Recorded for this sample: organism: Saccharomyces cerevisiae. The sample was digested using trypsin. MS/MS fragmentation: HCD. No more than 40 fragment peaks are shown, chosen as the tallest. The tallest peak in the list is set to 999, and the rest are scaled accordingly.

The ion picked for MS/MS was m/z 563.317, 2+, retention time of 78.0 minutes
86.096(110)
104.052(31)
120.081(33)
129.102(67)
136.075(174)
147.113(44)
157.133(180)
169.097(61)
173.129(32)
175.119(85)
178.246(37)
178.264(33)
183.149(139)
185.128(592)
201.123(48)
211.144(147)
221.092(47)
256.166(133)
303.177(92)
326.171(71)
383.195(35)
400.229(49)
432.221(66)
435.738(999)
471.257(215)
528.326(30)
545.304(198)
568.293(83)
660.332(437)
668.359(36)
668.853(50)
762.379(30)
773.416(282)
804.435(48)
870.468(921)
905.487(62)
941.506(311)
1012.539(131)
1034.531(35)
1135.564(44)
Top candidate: LAAPLDLEQR
Probability: 0.99
Mods: none; Formula: C49H84N14O16; Matched intensity: 83%; Backbone bonds with an ion: 9 of 9; Observed mass: 1124.619 Da; Stretches of unproven order: none
Assigned peaks:
86.10  imm(L/I)
157.13  a2
169.10  internal-AP
175.12  y1
183.15  internal-PL-CO
185.13  b2
211.14  internal-PL
256.17  b3
303.18  y2
326.17  internal-PLD
432.22  y3
435.74  y7^2
471.26  y8^2
545.30  y4
660.33  y5
773.42  y6
870.47  y7
941.51  y8
1012.54  y9
Probable second peptide in the scan: YGMSITETFEKPQR (3+, m/z 562.94): b2 221.09, y3 400.23, y4 528.33, y6 804.44, y7 905.49, y8 1034.53